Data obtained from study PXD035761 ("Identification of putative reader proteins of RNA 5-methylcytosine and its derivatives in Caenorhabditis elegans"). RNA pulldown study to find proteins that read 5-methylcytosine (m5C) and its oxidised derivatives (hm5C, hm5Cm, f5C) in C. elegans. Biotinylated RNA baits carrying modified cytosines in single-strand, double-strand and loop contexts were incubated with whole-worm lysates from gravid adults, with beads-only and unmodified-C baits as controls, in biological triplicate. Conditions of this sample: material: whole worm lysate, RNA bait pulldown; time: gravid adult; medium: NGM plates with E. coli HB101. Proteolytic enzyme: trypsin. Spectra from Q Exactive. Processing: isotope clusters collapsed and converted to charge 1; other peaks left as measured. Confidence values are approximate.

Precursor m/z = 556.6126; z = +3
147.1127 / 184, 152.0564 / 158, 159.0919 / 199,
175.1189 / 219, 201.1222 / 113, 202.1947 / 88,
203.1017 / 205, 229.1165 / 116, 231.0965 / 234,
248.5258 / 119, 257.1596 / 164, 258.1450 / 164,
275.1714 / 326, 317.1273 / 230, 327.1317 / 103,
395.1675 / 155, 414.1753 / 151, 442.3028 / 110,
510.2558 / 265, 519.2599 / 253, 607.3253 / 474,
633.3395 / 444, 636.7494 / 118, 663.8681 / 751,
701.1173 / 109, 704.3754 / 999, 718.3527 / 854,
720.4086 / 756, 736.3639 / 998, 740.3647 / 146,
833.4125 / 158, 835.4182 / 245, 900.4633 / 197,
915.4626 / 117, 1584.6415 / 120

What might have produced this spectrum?
EVLHAADPMANMIQK
Confidence in the match: 99%

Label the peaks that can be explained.
  147.1127 y1
  201.1222 a2
  229.1165 b2
  257.1596 y2-H2O
  258.1450 y2-NH3
  275.1714 y2
  317.1273 internal MAN
  395.1675 internal HAAD
  633.3395 y5
  704.3754 y6
  718.3527 b7-H2O
  736.3639 b7
  833.4125 b8
  835.4182 y7